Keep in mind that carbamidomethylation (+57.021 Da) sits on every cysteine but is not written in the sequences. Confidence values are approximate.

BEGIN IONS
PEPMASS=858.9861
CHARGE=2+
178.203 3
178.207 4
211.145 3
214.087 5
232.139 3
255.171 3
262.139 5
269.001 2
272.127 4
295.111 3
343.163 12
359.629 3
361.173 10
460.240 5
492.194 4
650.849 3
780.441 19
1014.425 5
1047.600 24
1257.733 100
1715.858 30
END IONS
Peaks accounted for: 780.441 y8 | 1047.600 y11 +PAV | 1257.733 y13 +PL | 361.173 b4 | 460.240 b5 +V | 272.127 b3-H2O | 343.163 b4-H2O | 262.139 a3 | 211.145 internal-PL
Top candidate: TSTAVPLPAVPPSGVAPR, tentative
Measured neutral mass: 1715.958 Da

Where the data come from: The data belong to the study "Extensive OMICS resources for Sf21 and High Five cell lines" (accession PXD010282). The study's record names Spodoptera frugiperda and Trichoplusia ni. Conditions of this sample: strain: High Five; material: cells; extract: tryptic peptides, high pH reversed-phase prefractionated; method: MaxQuant Andromeda peak list, HCD FTMS. Enzymatic digestion was performed using trypsin. The software merged each recognised isotope cluster into one peak at charge 1.